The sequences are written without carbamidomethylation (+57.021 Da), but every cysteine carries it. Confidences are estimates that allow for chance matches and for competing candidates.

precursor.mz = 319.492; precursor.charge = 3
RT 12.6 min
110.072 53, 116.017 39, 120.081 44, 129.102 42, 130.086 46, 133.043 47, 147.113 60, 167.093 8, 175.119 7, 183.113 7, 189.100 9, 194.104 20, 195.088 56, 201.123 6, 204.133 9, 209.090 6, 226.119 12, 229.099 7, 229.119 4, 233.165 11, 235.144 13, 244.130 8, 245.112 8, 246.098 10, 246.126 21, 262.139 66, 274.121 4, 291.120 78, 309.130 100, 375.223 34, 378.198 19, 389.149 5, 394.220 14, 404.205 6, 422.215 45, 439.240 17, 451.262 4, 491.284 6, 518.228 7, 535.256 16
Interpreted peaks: y1 +K at 147.113 | y2 +D at 262.139 | y3 +L at 375.223 | y4 +C at 535.256 | b2 +HG at 195.088 | b3 +N at 309.130 | b4 +L at 422.215 | y1-H2O at 129.102 | y1-NH3 at 130.086 | y2-H2O at 244.130 | y2-NH3 at 245.112 | y4-NH3 at 518.228 | b3-H2O at 291.120 | b4-H2O at 404.205 | a2 at 167.093 | a4 at 394.220 | internal-LD-CO at 201.123 | internal-LD at 229.119 | internal-LC-CO at 246.126 | internal-LC at 274.121 | internal-CLD at 389.149 | imm H at 110.072 | imm C(cam) at 133.043
Rank 1: HGNLCLDK 99%
Mods: only the fixed ones | Calculated monoisotopic mass: 955.4546 Da | Explained intensity: 76% | Cleavages seen: 6 of 7 | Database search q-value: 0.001 | Residues the ladder does not order: H1-G2

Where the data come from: Cleavage enzyme: trypsin. Instrument for these spectra: Q Exactive.